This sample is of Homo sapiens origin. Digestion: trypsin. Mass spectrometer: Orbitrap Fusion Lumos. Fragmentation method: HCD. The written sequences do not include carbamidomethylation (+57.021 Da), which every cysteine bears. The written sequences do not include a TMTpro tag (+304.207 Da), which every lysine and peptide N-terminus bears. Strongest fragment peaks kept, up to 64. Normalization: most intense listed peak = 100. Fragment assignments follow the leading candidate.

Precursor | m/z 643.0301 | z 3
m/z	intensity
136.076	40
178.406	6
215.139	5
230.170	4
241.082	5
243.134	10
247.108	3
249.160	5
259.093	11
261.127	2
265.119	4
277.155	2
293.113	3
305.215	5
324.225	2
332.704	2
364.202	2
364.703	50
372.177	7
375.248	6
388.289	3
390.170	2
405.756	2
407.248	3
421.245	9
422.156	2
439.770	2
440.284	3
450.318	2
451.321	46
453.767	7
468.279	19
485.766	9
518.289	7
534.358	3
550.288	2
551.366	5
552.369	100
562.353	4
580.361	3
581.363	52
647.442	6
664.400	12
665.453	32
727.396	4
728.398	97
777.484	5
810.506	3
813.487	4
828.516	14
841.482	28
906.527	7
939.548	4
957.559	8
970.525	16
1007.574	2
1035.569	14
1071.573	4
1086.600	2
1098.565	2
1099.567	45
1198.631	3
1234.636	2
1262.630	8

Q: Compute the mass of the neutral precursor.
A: Take the m/z, subtract 1.00728, multiply what remains by 3, and you get 1926.068 Da.

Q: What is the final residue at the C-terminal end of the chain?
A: K, that is, lysine.

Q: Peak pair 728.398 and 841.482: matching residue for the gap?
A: Taking the difference yields 113.084, in agreement with leucine or isoleucine (L/I), residue mass 113.084.

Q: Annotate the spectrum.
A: [(451.32, "y1 +K"), (552.37, "y2 +T"), (665.45, "y3 +L"), (828.52, "y4 +Y"), (957.56, "y5 +E"), (1086.60, "y6 +E"), (468.28, "b1 +Y"), (581.36, "b2 +L"), (728.40, "b3 +M[+15.9949]"), (841.48, "b4 +I"), (970.53, "b5 +E"), (1099.57, "b6 +E"), (1262.63, "b7 +Y"), (534.36, "y2-H2O"), (647.44, "y3-H2O"), (324.23, "y3-H2O²⁺"), (810.51, "y4-H2O"), (405.76, "y4-H2O²⁺"), (939.55, "y5-H2O"), (664.40, "b3-CH4SO"), (777.48, "b4-CH4SO"), (906.53, "b5-CH4SO"), (1035.57, "b6-CH4SO"), (1198.63, "b7-CH4SO"), (440.28, "a1"), (813.49, "a4"), (1071.57, "a6"), (1234.64, "a7"), (215.14, "int LT"), (241.08, "int EE-H2O"), (243.13, "int IE"), (249.16, "int YL-CO"), (259.09, "int EE"), (261.13, "int LM[+15.9949]"), (265.12, "int EY-CO"), (277.16, "int YL"), (293.11, "int EY"), (372.18, "int IEE"), (390.17, "int M[+15.9949]IE"), (422.16, "int EEY"), (136.08, "Imm-Y"), (305.22, "whole tag")]

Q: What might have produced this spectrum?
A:
- YLM[+15.9949]IEEYLTK, 99%

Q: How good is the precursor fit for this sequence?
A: The deviation from the calculated m/z of 643.0296 is +0.8 ppm.

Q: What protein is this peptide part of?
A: BAG family molecular chaperone regulator 3 (BAG3, O95817), residues 451 to 460.

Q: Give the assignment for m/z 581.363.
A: m/z 581.363 = b2; the first 2 residues (YL), charge 1+.

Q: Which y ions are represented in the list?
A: y1, y2, y3, y4, y5 and y6.